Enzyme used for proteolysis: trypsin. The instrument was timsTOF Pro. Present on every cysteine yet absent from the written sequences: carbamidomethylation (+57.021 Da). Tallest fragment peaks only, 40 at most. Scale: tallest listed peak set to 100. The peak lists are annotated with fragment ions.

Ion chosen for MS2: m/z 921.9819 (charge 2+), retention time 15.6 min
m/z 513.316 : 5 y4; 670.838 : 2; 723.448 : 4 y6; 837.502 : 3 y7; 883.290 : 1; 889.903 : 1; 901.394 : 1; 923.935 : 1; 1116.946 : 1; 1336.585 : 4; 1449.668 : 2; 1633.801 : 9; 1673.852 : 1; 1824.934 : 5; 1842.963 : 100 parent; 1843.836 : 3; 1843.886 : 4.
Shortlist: {"GIEQVNNNHNPIPIQR": 0.60, "something unlisted": 0.40}
Precursor neutral mass: 1841.949 Da